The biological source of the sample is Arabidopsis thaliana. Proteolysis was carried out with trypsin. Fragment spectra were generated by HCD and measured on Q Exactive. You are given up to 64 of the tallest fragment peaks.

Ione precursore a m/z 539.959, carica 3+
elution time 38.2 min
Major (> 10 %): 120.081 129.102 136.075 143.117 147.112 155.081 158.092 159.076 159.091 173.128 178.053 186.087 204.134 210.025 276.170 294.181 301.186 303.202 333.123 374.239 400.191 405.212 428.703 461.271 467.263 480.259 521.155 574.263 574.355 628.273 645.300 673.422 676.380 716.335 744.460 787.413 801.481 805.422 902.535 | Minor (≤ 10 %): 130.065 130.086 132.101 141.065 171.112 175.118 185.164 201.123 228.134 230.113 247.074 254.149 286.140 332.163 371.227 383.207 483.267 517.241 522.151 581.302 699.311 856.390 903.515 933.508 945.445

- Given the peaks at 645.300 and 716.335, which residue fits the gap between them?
  The residue matching the gap of 71.035 is alanine (A), residue mass 71.037.

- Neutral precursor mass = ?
  Take the m/z, subtract 1.00728, multiply what remains by 3, and you get 1616.855 Da.

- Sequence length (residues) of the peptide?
  The peptide has 18 residues.

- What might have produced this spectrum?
  NAM[+15.9949]LAGAATGAVLSAVGK - 0.99

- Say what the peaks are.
  129.102 y1-H2O, 574.355 y6, 461.271 y5, 801.481 y9, 673.422 y7, 204.134 y2, 645.300 b7, 303.202 y3, 744.460 y8, 374.239 y4, 158.092 a2, 333.123 b3, 147.112 y1, 186.087 b2, 159.076 int(TG), 902.535 y10, 628.273 b7-NH3, 143.117 int(AV-CO), 574.263 b6, 716.335 b8, 173.128 int(LS-CO), 332.163 int(AM[+15.9949]L), 171.112 int(AV), 945.445 b11, 228.134 int(GAV), 201.123 int(LS), 699.311 b8-NH3, 230.113 int(ATG), 371.227 int(AVLS), 581.302 b7-CH4SO, 517.241 b5, 130.086 y1-NH3, 141.065 int(TG-H2O), 856.390 b10-H2O